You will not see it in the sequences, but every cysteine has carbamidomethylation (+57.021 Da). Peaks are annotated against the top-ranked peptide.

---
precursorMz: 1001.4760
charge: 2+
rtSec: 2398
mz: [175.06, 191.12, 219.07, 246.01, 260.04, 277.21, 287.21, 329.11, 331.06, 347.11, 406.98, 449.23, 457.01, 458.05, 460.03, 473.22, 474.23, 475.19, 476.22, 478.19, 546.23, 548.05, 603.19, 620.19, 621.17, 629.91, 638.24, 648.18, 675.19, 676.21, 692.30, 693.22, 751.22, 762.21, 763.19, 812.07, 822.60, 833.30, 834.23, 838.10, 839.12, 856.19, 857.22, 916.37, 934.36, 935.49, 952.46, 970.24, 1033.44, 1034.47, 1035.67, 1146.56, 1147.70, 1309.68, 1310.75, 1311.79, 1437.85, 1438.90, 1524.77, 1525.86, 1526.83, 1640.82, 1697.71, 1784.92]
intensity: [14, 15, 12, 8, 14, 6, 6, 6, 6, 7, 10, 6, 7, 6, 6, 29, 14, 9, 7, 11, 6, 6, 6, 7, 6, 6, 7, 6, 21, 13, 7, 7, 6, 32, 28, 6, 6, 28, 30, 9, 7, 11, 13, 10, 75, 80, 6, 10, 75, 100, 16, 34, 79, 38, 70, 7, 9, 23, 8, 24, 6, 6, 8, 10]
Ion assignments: 175.06 y1, 191.12 a2, 219.07 b2, 246.01 y2, 460.03 b5-H2O, 473.22 y4, 478.19 b5, 675.19 b7-H2O or y6, 693.22 b7, 762.21 y7, 833.30 y8, 856.19 b8, 916.37 y9-H2O, 934.36 y9, 952.46 b9-NH3, 1033.44 y10, 1146.56 y11, 1309.68 y12, 1524.77 y14
Top candidate: AFSGDSQYIVTASSDNLAR 0.99
PTMs: none | Formula: C85H132N24O32 | Calculated mass: 2000.9439 Da | Mass error: -3.2 ppm | Explained intensity: 38% | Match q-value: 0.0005

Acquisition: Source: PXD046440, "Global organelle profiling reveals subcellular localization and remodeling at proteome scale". Species listed for the study: Homo sapiens and Human coronavirus OC43. The digest was prepared with trypsin. How were the spectra acquired? On Orbitrap Fusion Lumos, using HCD. MS2 resolution: low (0.5 m/z tolerance).